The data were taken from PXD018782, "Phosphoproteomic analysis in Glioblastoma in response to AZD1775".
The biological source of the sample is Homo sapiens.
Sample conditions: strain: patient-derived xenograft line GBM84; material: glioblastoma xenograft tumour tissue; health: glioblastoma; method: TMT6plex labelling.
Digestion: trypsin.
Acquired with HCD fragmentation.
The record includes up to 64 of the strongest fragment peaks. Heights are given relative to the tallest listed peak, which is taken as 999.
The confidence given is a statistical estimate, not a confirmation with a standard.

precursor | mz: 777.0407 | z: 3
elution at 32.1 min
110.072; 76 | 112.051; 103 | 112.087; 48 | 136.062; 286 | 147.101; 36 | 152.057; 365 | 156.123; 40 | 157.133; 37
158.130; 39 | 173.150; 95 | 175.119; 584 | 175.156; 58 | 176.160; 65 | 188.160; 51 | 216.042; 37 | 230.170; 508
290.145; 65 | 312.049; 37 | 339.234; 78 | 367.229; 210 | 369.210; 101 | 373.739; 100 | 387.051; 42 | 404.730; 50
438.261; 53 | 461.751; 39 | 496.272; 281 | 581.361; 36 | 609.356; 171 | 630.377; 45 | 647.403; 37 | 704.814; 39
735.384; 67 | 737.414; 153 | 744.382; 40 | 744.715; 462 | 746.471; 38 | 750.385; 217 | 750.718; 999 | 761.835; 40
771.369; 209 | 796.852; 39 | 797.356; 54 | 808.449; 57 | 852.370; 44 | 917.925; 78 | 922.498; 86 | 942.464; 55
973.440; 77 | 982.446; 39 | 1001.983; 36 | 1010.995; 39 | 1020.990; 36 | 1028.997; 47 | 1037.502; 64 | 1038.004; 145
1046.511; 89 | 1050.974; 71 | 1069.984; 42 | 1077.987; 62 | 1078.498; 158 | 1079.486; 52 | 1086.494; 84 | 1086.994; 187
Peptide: [+229.1629]-HELQANC[+57.0215]Y[+79.9663]EEVK[+229.1629]DR (firm)
Mods: a TMT 6/10/11-plex tag on the N-terminus, carbamidomethylation on C7, phosphorylation on Y8 and a TMT 6/10/11-plex tag on K12; Mass error: +1.2 ppm; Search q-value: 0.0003; Source protein: Cofilin-1 (CFL1, P23528); Species: Homo sapiens; Observed mass: 2328.100 Da
Peak annotations:
| m/z | ion |
|---|---|
| 175.12 | y(1) |
| 230.17 | whole tag |
| 496.27 | b(2) |
| 367.23 | b(1) |
| 771.37 | precursor-NH3+++ |
| 609.36 | b(3) |
| 737.41 | b(4) |
| 369.21 | b(4)++ |
| 373.74 | y(4)++ |
| 922.50 | b(6) |
| 339.23 | a(1) |
| 973.44 | y(13)-NH3++ |
| 110.07 | imm H |
| 290.15 | y(2) |
| 808.45 | b(5) |
| 797.36 | y(10)++ M+1 |
| 438.26 | y(5)++ |
| 404.73 | b(5)++ |
| 112.09 | imm R-NH3 |
| 630.38 | y(3)-NH3 |
| 852.37 | y(11)-NH3++ |
| 744.38 | precursor-H3PO4+++ |
| 796.85 | y(10)++ |
| 461.75 | b(6)++ |
| 746.47 | y(4) |
| 647.40 | y(3) |
| 216.04 | imm Y(ph) |
| 581.36 | a(3) |